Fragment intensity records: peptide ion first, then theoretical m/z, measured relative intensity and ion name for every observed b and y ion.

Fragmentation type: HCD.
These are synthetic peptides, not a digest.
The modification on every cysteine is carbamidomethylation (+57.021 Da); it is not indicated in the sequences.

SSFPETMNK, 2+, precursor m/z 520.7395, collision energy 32
-----
147.113, 5% [y1]
175.071, 11% [b2]
261.156, 10% [y2]
360.173, 52% [y6^2]
392.196, 7% [y3]
433.707, 12% [y7^2]
493.244, 22% [y4]
622.286, 13% [y5]
719.339, 100% [y6]
866.408, 12% [y7]
953.440, 1% [y8]
-----

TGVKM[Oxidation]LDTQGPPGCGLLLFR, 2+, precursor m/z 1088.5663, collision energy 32
-----
159.076, 5% [b2]
175.119, 36% [y1]
258.145, 15% [b3]
322.187, 25% [y2]
386.240, 18% [b4]
435.271, 25% [y3]
533.275, 22% [b5]
548.355, 13% [y4]
646.359, 16% [b6]
718.461, 15% [y6]
761.386, 27% [b7]
927.976, 9% [b18^2]
935.513, 13% [y8]
990.492, 16% [b9]
1032.566, 20% [y9]
1047.514, 5% [b10]
1129.619, 76% [y10]
1186.640, 100% [y11]
1298.641, 15% [b13]
1314.699, 18% [y12]
1415.746, 42% [y13]
1530.773, 20% [y14]
1643.857, 11% [y15]
-----

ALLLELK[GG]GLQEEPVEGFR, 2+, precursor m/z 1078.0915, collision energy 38
-----
175.119, 12% [y1]
185.128, 35% [b2]
298.213, 46% [b3]
322.187, 3% [y2]
379.209, 34% [y3]
411.297, 9% [b4]
508.251, 9% [y4]
540.339, 16% [b5]
607.320, 3% [y5]
653.423, 3% [b6]
704.373, 64% [y6]
751.884, 1% [y12^2]
833.415, 26% [y7]
962.458, 20% [y8]
1090.516, 26% [y9]
1203.600, 16% [y10]
1260.622, 100% [y11]
1502.760, 31% [y12]
1615.844, 17% [y13]
1744.886, 10% [y14]
1857.970, 2% [y15]
-----

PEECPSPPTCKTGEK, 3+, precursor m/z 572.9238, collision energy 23
-----
147.113, 6% [y1]
227.103, 20% [b2]
276.155, 2% [y2]
356.145, 9% [b3]
509.255, 100% [y9^2]
516.176, 23% [b4]
601.298, 25% [y11^2]
681.313, 15% [y12^2]
700.261, 38% [b6]
722.350, 7% [y6]
745.834, 53% [y13^2]
785.829, 6% [b14^2]
810.356, 22% [y14^2]
823.398, 6% [y7]
920.451, 37% [y8]
1017.503, 25% [y9]
-----

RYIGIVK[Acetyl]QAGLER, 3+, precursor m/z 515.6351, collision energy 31
-----
175.119, 19% [y1]
304.162, 8% [y2]
320.172, 1% [b2]
417.246, 7% [y3]
422.238, 14% [y7^2]
433.256, 4% [b3]
436.771, 10% [b7^2]
471.772, 5% [y8^2]
474.267, 73% [y4]
490.277, 29% [b4]
500.801, 1% [b8^2]
536.319, 5% [b9^2]
545.304, 100% [y5]
603.361, 76% [b5]
613.367, 1% [y11^2]
673.363, 77% [y6]
702.430, 71% [b6]
843.468, 36% [y7]
872.535, 23% [b7]
942.537, 6% [y8]
1000.594, 5% [b8]
-----

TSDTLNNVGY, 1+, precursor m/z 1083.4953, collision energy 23
-----
405.162, 3% [b4]
452.214, 1% [y4]
518.246, 5% [b5]
566.257, 14% [y5]
632.289, 11% [b6]
679.341, 3% [y6]
746.332, 17% [b7]
780.389, 3% [y7]
845.400, 100% [b8]
895.416, 2% [y8]
902.421, 12% [b9]
-----